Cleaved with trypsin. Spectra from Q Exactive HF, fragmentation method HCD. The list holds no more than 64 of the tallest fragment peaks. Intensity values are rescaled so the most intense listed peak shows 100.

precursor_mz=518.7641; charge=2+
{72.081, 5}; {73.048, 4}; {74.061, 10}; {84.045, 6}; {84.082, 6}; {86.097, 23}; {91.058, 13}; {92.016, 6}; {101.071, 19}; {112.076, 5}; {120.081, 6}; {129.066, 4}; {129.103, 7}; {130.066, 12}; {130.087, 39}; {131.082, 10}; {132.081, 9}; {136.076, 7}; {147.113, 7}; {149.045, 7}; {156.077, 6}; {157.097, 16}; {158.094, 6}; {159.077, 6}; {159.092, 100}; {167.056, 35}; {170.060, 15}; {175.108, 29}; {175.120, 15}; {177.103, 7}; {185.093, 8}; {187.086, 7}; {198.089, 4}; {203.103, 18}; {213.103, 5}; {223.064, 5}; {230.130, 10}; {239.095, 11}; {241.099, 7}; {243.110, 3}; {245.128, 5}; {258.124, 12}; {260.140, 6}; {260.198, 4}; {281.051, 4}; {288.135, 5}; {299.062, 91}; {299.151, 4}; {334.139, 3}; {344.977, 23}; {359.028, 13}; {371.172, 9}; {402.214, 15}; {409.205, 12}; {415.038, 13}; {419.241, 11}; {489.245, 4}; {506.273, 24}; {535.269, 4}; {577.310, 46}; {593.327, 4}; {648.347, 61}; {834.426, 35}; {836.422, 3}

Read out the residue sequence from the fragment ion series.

From precursor m/z 518.7641 and charge 2+, the neutral mass comes to 1035.514 Da.

Take water plus a proton (19.018) as the start and read the y series from the C-terminus:
y1 175.120: +156.102 = R
y3 419.241: +244.121 = a gap that fits F + P, or L/I + M (order open)
y4 506.273: +87.032 = S
y5 577.310: +71.037 = A
y6 648.347: +71.037 = A
y7 834.426: +186.079 = W
MH+ exceeds the last y ion by 202.09, corresponding to a gap that fits A + M, or T + T (order open)

From these steps alone: <202.09>WAAS<244.121>R.

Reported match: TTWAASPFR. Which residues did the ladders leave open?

TT accounts for the 202.09 gap (calc. 202.095).
PF accounts for the 244.121 gap (calc. 244.121).
The whole peptide comes to 1035.514 Da, against 1035.514 measured.

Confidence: 99%
Ions assigned: y1 (175.12); y3 (419.24); y4 (506.27); y5 (577.31); y6 (648.35); y7 (834.43); b2 (203.10); y1-17 (158.09); y3-17 (402.21); y4-17 (489.25); y4-17^2 (245.13); y7-17^2 (409.21); b2-18 (185.09); b3-18 (371.17); a1 (74.06); a2 (175.11); internal AS-28 (131.08); internal AS (159.08); internal WA-28 (230.13); internal WA (258.12); internal TW-28 (260.14); internal TW (288.14); imm(F) (120.08); imm(W) (159.09)